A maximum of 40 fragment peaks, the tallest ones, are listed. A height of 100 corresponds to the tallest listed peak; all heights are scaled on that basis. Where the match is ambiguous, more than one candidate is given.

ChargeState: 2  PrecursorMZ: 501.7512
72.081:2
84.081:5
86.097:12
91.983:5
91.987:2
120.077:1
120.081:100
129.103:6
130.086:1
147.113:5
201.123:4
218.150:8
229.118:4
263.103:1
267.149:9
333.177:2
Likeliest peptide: FFDIFDAK (confidence 90%)
Molecular formula: C50H67N9O13
Monoisotopic mass: 1001.4858 Da
Precursor mass error: +2.0 ppm
Neutral mass: 1001.488 Da
Peak annotations:
immonium K-NH3	84.081
immonium L/I	86.097
immonium F	120.081
y1-H2O	129.103
y1-NH3	130.086
y1	147.113
y2-NH3	201.123
y2	218.150
int DI	229.118
int FD	263.103
a2	267.149
y3	333.177

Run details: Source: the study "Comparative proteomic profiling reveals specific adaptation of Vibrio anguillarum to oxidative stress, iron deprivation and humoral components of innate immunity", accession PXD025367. In terms of species, the sample is from Vibrio anguillarum. Cultures in LB with 2% salt (LBs20) at 25°C harvested at several OD600 values or grown in M9va with salmon serum; pellet and secretome separated, bead homogenization, TCA precipitation, trypsin digestion, nanoLC-MS/MS on Ultimate 3000 with Q Exactive. Proteins were cut into peptides with trypsin. The measurements used Q Exactive as the mass spectrometer and HCD for fragmentation.